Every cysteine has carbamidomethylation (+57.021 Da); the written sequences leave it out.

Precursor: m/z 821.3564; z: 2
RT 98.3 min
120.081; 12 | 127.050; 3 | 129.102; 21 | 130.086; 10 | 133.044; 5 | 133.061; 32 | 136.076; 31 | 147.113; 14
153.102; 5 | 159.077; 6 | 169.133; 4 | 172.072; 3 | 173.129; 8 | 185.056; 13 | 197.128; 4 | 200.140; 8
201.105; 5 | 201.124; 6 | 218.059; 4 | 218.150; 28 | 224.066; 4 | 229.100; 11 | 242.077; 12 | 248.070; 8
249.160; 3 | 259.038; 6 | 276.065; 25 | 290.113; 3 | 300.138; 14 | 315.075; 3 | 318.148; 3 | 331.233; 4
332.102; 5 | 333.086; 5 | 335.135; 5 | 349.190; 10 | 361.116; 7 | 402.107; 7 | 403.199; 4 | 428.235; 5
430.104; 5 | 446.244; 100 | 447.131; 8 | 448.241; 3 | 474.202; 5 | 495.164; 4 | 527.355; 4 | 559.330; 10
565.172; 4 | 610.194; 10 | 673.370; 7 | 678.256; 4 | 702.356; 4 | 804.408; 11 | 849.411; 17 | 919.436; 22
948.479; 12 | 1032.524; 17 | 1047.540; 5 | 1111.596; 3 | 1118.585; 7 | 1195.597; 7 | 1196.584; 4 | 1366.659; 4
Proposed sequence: DCGNYLDMNLPMAK
Probability: 99%
Also possible: none
Chemical formula: C68H108N18O23S3
Precursor error: -0.9 ppm
Backbone bonds with an ion: 12 of 13
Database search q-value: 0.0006
Assignments: 129.102 y1-H2O+ | 130.086 y1-NH3+ | 133.044 C(cam) immonium | 136.076 Y immonium | 147.113 y1+ | 172.072 int GN | 200.140 y2-H2O+ | 201.105 int PM-CO | 201.124 y2-NH3+ | 218.059 int CG | 218.150 y2+ | 229.100 int PM | 248.070 a2+ | 276.065 b2+ | 300.138 int PMA | 315.075 b3-H2O+ | 332.102 int CGN | 333.086 b3+ | 335.135 int GNY | 349.190 y3+ | 361.116 int DMN | 428.235 y4-H2O+ | 430.104 b4-NH3+ | 446.244 y4+ | 447.131 b4+ | 474.202 int LDMN | 495.164 int CGNY | 559.330 y5+ | 610.194 b5+ | 673.370 y6+ | 804.408 y7+ | 919.436 y8+ | 1032.524 y9+ | 1195.597 y10+ | 1366.659 y12+

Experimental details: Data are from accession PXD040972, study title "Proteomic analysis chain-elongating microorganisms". Sample details: organism: Clostridium kluyveri-dominated enrichment culture; material: cell pellet; medium: mineral medium. Proteolytic enzyme: trypsin. MS2 spectra: HCD, acquired on Q Exactive.